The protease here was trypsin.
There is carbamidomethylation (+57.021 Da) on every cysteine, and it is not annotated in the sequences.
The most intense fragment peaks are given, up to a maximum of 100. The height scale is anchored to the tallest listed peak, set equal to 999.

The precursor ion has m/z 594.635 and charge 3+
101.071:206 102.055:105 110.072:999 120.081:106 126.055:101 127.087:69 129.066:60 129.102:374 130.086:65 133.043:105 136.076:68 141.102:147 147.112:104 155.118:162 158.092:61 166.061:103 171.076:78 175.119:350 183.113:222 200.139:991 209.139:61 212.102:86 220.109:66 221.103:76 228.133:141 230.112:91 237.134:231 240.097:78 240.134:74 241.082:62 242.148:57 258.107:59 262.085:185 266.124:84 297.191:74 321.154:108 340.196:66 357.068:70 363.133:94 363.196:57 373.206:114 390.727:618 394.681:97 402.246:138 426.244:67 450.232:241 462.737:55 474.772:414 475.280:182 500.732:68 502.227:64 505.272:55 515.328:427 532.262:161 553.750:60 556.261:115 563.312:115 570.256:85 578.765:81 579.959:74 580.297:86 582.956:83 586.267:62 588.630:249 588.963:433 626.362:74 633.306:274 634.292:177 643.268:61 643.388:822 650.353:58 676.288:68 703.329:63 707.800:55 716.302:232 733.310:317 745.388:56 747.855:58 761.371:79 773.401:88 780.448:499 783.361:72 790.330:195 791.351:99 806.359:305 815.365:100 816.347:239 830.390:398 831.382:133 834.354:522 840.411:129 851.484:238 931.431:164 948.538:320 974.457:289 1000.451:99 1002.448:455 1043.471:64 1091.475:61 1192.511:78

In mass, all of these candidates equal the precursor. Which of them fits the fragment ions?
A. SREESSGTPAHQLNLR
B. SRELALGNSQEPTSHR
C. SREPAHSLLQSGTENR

Answer: A, SREESSGTPAHQLNLR. Ion types: b and y; matched: 18 for A, 1 for B and 2 for C.

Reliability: confident, 99%
Annotated peaks: 101.071 (Q immonium); 102.055 (E immonium); 110.072 (H immonium); 158.092 (y1-NH3); 175.119 (y1); 200.139 (int LN-CO); 228.133 (int LN); 242.148 (int QL); 266.124 (int HQ); 390.727 (y6++); 402.246 (y3); 426.244 (y7++); 474.772 (y8++); 502.227 (b4); 515.328 (y4); 570.256 (b11++); 588.630 (precursor-H2O+++); 588.963 (precursor-NH3+++); 626.362 (y5-NH3); 634.292 (b12++); 643.388 (y5); 676.288 (b6); 733.310 (b7); 747.855 (b14++); 761.371 (y14-NH3++); 780.448 (y6); 806.359 (a8); 816.347 (b8-H2O); 834.354 (b8); 851.484 (y7); 948.538 (y8); 974.457 (a10); 1002.448 (b10)